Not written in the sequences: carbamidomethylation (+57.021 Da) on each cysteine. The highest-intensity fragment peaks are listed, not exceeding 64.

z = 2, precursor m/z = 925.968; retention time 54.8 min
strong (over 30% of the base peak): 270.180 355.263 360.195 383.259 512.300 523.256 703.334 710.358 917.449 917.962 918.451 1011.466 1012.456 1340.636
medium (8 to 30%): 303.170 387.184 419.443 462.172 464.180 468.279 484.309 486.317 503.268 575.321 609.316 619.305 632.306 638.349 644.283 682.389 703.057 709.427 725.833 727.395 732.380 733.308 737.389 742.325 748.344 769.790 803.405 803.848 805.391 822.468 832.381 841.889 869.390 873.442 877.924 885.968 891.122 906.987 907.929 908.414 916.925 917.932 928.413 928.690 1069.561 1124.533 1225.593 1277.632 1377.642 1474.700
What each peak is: 303.170 is y2 | 360.195 is y3 | 523.256 is y4 | 737.389 is y6 | 1011.466 is y8 | 1124.533 is y9 | 1225.593 is y10 | 270.180 is b3 | 383.259 is b4 | 512.300 is b5 | 727.395 is b7 | 619.305 is y5-17 | 725.833 is y12-18(2+) | 609.316 is b6-17 | 710.358 is b7-17 | 822.468 is b8-18 | 1474.700 is b13-17 | 484.309 is a5 | 917.449 is precursor-17(2+)
Best candidate: VGLIENTLCNTLYGQR
Match confidence: firm, 99%
Backbone bonds with an ion: 10 of 15 | Observed mass: 1849.921 Da

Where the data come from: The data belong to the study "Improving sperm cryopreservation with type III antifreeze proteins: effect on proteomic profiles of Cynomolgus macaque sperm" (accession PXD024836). Sample details: organism: Macaca fascicularis; material: sperm. The proteins had been digested by trypsin. Source instrument: timsTOF Pro.